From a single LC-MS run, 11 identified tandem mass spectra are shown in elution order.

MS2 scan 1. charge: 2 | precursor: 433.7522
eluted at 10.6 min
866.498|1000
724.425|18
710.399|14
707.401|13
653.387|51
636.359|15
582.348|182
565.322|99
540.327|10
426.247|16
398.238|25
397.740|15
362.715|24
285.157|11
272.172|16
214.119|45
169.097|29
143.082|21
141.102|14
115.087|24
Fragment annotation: y2 at 272.172; y4 at 426.247; y5 at 582.348; y6 at 653.387; y7 at 724.425; y7²⁺ at 362.715; y8²⁺ at 398.238; b2 at 143.082; b3 at 214.119; b4 at 285.157; y5-NH3 at 565.322; y6-NH3 at 636.359; y7-NH3 at 707.401; a2 at 115.087; precursor at 866.498
ID: AAAARPGPR
How sure: 99%
Molecular formula: C36H63N15O10 | Theoretical neutral mass: 865.4882 Da | Error: +1.9 ppm | Matched intensity: 95%

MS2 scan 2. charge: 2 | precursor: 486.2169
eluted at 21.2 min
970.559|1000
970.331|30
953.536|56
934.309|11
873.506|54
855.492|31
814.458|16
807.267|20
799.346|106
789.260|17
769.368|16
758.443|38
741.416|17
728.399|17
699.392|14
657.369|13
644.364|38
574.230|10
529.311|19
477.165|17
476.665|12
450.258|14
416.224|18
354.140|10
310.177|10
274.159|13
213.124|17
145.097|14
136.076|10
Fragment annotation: y5 at 574.230; y7 at 799.346; a2 at 145.097
ID: TAPQAEHAM[Oxidation]
How sure: 90%
Molecular formula: C39H62N12O15S | Theoretical neutral mass: 970.4178 Da | Error: +1.5 ppm | Matched intensity: 8%

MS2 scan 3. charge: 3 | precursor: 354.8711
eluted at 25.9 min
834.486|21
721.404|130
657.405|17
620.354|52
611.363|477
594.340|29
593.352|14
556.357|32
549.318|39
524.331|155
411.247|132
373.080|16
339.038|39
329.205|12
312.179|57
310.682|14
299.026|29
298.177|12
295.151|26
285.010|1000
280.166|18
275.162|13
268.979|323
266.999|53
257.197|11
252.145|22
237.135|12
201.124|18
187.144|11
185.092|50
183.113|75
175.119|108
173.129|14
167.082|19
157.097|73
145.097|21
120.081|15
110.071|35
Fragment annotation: y4 at 549.318; y4²⁺ at 275.162; y5 at 620.354; y5²⁺ at 310.682; y6 at 721.404; y7 at 834.486; y5-CH4SO at 556.357; y6-CH4SO at 657.405; a2 at 201.124
ID: EVITAVRKM[Oxidation]
How sure: 90%
Molecular formula: C45H83N13O14S | Theoretical neutral mass: 1061.5903 Da | Error: +1.1 ppm | Matched intensity: 11%

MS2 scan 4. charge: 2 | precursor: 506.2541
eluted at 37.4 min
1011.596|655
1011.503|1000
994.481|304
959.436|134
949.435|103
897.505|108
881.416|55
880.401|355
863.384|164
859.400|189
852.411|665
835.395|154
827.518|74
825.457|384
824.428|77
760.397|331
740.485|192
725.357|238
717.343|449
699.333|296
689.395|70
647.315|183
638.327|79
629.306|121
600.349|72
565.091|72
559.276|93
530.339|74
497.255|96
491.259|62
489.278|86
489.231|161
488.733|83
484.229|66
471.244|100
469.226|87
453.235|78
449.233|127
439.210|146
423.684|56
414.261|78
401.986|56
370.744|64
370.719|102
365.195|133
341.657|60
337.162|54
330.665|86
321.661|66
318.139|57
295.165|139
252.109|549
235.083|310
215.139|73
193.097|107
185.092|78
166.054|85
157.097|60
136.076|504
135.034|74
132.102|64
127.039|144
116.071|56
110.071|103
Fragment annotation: y1 at 132.102; y2 at 295.165; y4 at 453.235; y6 at 647.315; y7 at 760.397; y8²⁺ at 449.233; b2 at 252.109; b3 at 365.195; b5 at 559.276; b6²⁺ at 330.665; b7 at 717.343; b8 at 880.401; y6-H2O at 629.306; b2-NH3 at 235.083; b6-H2O²⁺ at 321.661; b7-H2O at 699.333; b8-NH3 at 863.384; a8 at 852.411; precursor-H2O²⁺ at 497.255; precursor at 1011.503; imm H at 110.071; imm Y at 136.076
ID: NHIGHTGYL
How sure: 99%
Molecular formula: C45H66N14O13 | Theoretical neutral mass: 1010.4934 Da | Error: +0.3 ppm | Matched intensity: 54%

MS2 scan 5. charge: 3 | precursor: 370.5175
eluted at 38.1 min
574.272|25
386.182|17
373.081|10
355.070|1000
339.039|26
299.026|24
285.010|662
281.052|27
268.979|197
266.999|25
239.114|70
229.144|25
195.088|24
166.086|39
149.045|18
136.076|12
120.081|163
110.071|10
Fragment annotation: y1 at 166.086; b2 at 239.114; b3 at 386.182; imm H at 110.071; imm F at 120.081
ID: THFGGGKTTGF
How sure: 90%
Molecular formula: C50H72N14O15 | Theoretical neutral mass: 1108.5302 Da | Error: +0.5 ppm | Matched intensity: 13%

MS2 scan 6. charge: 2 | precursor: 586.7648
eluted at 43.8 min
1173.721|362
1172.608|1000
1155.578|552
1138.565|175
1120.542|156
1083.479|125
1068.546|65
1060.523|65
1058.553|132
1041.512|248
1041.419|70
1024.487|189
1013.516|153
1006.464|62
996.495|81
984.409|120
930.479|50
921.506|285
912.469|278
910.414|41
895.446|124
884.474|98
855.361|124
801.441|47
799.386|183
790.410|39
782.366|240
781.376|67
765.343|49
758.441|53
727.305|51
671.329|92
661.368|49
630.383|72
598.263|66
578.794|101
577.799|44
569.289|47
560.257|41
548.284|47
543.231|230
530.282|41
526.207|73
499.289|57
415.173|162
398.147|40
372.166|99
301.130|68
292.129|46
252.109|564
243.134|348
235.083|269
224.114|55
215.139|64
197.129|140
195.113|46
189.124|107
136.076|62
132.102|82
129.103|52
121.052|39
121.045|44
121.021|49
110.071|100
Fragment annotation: y1 at 132.102; y2 at 189.124; b2 at 301.130; b3 at 372.166; b5 at 598.263; b6 at 727.305; b7 at 855.361; b8 at 984.409; b9 at 1041.419; imm H at 110.071; imm Y at 136.076
ID: YHAPEEQEGL
How sure: 90%
Molecular formula: C51H73N13O19 | Theoretical neutral mass: 1171.5146 Da | Error: +0.4 ppm | Matched intensity: 11%
Likely also present: NHYQKQLEI, 2+, precursor 586.81. Ions: b2 at 252.109; b3 at 415.173; b4 at 543.231; y5 at 630.383; b5 at 671.329; y6 at 758.441; b6 at 799.386; b7 at 912.469; y7 at 921.506; b8 at 1041.512

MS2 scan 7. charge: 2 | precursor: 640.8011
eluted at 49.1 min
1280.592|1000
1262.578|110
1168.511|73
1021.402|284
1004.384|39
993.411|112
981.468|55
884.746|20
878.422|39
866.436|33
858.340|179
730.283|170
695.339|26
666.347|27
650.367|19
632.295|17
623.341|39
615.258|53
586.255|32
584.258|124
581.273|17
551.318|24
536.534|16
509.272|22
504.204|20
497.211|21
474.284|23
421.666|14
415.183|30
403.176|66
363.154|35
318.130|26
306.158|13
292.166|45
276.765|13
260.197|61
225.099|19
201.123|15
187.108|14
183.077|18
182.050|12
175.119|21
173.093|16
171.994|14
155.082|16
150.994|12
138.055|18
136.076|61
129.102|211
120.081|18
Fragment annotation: y2 at 260.197; y4 at 551.318; y5 at 666.347; y7 at 878.422; b3 at 403.176; b5 at 615.258; b6 at 730.283; b7 at 858.340; b8 at 1021.402; b8-NH3 at 1004.384; a8 at 993.411; precursor-NH3²⁺ at 632.295; precursor at 1280.592; imm Y at 136.076
ID: MRDPDDQYKL
How sure: 99%
Molecular formula: C54H85N15O19S | Theoretical neutral mass: 1279.5867 Da | Error: +0.7 ppm | Matched intensity: 63%

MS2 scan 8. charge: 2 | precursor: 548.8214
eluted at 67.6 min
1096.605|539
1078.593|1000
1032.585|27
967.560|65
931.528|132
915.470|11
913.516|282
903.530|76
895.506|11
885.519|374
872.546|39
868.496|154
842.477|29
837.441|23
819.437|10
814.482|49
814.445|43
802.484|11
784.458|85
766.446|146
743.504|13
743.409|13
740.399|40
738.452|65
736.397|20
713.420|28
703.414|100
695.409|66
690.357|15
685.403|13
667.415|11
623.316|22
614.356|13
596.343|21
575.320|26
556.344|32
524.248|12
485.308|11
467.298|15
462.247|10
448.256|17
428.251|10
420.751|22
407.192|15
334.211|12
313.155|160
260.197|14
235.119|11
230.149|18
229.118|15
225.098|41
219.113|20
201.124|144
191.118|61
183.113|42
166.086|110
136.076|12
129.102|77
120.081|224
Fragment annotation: y2 at 260.197; y7 at 743.504; y8 at 872.546; b2 at 225.098; b5 at 524.248; b6 at 623.316; b7 at 736.397; b8 at 837.441; b8-H2O at 819.437
ID: SHEGLVLTKL
How sure: 90%
Molecular formula: C49H85N13O15 | Theoretical neutral mass: 1095.6288 Da | Error: -0.5 ppm | Matched intensity: 4%

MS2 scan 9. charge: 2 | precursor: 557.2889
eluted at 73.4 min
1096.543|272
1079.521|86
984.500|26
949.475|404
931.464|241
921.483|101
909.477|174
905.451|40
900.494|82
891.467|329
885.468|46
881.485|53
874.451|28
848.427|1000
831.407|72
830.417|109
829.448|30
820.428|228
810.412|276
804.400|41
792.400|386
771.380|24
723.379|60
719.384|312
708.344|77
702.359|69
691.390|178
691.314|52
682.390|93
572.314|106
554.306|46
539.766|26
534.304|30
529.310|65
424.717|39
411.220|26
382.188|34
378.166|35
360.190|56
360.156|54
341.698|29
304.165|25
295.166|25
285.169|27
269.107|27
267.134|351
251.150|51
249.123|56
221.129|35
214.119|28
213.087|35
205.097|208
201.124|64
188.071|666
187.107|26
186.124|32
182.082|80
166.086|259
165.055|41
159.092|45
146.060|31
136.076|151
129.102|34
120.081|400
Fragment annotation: y1 at 205.097; y2 at 304.165; b2 at 251.150; b7 at 723.379; b8 at 810.412; b9 at 909.477; b5-H2O at 534.304; b8-H2O at 792.400; b9-H2O at 891.467; a9 at 881.485; imm W at 159.092
ID: LHTSIGNSVW
How sure: 90%
Molecular formula: C50H76N14O15 | Theoretical neutral mass: 1112.5615 Da | Error: +1.6 ppm | Matched intensity: 20%

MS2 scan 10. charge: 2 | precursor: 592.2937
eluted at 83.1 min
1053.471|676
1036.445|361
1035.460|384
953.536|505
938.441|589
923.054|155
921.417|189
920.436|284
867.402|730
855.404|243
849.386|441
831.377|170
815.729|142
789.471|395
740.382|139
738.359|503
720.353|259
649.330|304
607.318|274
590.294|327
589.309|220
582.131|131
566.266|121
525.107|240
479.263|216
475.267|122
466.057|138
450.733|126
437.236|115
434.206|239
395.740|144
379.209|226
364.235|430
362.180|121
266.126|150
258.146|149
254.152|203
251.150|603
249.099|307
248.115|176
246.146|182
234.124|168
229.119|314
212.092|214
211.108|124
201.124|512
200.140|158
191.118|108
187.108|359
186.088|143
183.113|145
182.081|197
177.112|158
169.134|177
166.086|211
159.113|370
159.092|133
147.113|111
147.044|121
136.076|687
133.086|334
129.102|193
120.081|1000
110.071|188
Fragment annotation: y2 at 246.146; b2 at 266.126; b3 at 379.209; b5 at 607.318; b6 at 738.359; b7 at 867.402; b7²⁺ at 434.206; b8 at 938.441; y2-NH3 at 229.119; b2-H2O at 248.115; b2-NH3 at 249.099; b3-NH3 at 362.180; b4-NH3 at 475.267; b5-H2O at 589.309; b5-NH3 at 590.294; b6-H2O at 720.353; b7-H2O at 849.386; b8-H2O at 920.436; b8-NH3 at 921.417; b9-NH3 at 1035.460; internal HIL at 364.235; internal HILD at 479.263; imm H at 110.071
ID: QHILDMEANL
How sure: 99%
Molecular formula: C50H82N14O17S | Theoretical neutral mass: 1182.5703 Da | Error: +2.1 ppm | Matched intensity: 39%

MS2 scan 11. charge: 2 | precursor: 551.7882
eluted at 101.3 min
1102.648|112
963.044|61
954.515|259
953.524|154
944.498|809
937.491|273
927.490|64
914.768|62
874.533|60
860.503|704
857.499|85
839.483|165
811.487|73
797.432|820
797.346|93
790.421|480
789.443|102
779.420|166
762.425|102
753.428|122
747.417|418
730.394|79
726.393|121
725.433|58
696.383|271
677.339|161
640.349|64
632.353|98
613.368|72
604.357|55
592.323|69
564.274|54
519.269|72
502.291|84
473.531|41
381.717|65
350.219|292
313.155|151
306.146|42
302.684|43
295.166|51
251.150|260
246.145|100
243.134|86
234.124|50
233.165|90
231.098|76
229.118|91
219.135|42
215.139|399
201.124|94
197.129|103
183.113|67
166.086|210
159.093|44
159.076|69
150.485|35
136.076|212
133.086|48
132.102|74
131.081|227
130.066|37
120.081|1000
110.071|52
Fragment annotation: y1 at 166.086; y2 at 313.155; y5 at 696.383; y6 at 797.432; y7 at 944.498; b2 at 159.076; b3 at 306.146; b6 at 677.339; b7 at 790.421; b8 at 937.491; y6-H2O at 779.420; a2 at 131.081; a7 at 762.425; internal FTNR at 519.269; imm F at 120.081
ID: SAFTNRIFF
How sure: 99%
Molecular formula: C53H75N13O13 | Theoretical neutral mass: 1101.5607 Da | Error: +1.0 ppm | Matched intensity: 46%

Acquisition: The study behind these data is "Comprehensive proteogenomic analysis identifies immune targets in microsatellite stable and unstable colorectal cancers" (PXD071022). The sample is from Homo sapiens. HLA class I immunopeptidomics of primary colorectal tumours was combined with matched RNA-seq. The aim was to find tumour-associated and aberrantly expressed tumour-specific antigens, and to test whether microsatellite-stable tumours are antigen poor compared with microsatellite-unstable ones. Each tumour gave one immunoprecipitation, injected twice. Sample conditions: material: primary tumor tissue (colon); clinical group: colorectal adenocarcinoma; extract: HLA class I peptides (W6/32 immunoprecipitation). No protease was added before measurement. Spectrometer: Orbitrap Ascend.